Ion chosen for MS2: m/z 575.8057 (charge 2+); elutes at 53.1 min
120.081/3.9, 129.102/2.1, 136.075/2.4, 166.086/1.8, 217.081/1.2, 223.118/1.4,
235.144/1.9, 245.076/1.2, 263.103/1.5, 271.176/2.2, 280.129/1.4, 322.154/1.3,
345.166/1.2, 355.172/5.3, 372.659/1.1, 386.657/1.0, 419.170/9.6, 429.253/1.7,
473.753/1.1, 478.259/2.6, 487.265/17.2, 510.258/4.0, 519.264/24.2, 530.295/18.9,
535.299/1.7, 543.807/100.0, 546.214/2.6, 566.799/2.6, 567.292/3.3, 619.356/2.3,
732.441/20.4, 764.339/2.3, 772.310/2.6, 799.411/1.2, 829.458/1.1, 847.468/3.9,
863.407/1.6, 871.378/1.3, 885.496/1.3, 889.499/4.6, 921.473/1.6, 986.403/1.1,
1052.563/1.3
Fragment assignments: 732.441 (y6) | 847.468 (y7) | 419.170 (b3) | 764.339 (b6) | 863.407 (b7) | 510.258 (b8^2+) | 271.176 (y2-17) | 829.458 (y7-18) | 355.172 (b3-64) | 799.411 (b7-64) | 543.807 (precursor-64^2+) | 566.799 (precursor-18^2+) | 567.292 (precursor-17^2+) | 120.081 (F immonium)
First choice: M(+15.99)RDPTFVRL (high, 99%)
Elemental formula: C50H83N15O14S
Calculated mass: 1149.5965 Da
Error: +0.3 ppm
Bonds covered: 5 of 8
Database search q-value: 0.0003
Protein match: Probable ATP-dependent RNA helicase DDX20 (DDX20, Q9UHI6)
Position in protein: 258-266
Organism: Homo sapiens
Precursor neutral mass: 1149.597 Da
Residues whose order the peaks leave open: M1-R2, P4-F6

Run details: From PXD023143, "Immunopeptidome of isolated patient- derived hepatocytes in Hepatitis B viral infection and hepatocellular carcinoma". The sample comes from Homo sapiens. Recorded for this sample: extract: HLA-I bound peptides (immunoprecipitation). Protease digestion: not performed. How were the spectra acquired? On Orbitrap Fusion Lumos, using HCD.